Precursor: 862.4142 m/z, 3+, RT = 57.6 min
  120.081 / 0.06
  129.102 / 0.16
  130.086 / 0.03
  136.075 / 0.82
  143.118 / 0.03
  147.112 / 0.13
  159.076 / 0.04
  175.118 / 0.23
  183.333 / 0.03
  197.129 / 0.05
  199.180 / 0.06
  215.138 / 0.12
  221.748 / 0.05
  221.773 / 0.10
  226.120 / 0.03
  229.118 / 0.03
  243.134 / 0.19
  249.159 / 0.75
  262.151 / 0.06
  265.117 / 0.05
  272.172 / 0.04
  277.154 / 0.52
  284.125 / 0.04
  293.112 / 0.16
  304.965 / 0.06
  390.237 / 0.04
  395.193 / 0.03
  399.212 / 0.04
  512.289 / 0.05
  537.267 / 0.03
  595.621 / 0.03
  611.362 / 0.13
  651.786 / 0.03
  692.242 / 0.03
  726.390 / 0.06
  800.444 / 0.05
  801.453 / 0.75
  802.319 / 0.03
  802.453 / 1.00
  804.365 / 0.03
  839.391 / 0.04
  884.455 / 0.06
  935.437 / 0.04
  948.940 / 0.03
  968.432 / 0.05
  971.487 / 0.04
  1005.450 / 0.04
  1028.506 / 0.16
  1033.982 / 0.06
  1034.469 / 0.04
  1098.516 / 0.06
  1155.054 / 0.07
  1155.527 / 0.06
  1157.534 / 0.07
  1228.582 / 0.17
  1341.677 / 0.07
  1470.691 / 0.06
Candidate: YLLEGTAETHELAEGSSADVLHSR
Reliability: high
Molecular formula: C110H173N31O41; Calculated monoisotopic mass: 2584.2405 Da; Mass error: -7.6 ppm; Matched intensity: 53%; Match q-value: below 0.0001; Source protein: Intermembrane lipid transfer protein VPS13C (Vps13c, Q8BX70); Protein positions: 2677-2700; Measured neutral mass: 2584.221 Da; Order taken from the database: Y1-L2, G5-H10, S17-A18
Assigned peaks: 175.118 y1+ +R | 262.151 y2+ +S | 399.212 y3+ +H | 512.289 y4+ +L | 611.362 y5+ +V | 726.390 y6+ +D | 884.455 y8+ +SA | 971.487 y9+ +S | 1028.506 y10+ +G | 1157.534 y11+ +E | 1228.582 y12+ +A | 1341.677 y13+ +L | 1470.691 y14+ +E | 1033.982 y20++ | 1098.516 y21++ +E | 1155.054 y22++ +L | 277.154 b2+ +YL | 390.237 b3+ +L | 249.159 a2+ | 159.076 internal GT | 215.138 internal LE-CO | 243.134 internal LE | 136.075 Imm-Y

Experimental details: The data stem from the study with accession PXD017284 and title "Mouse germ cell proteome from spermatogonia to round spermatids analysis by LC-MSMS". Sampled organism(s): Mus musculus. Recorded for this sample: material: male germ cells; fraction: fraction 1. Digestion enzyme: trypsin. Precursors were fragmented using HCD; instrument: Q Exactive HF.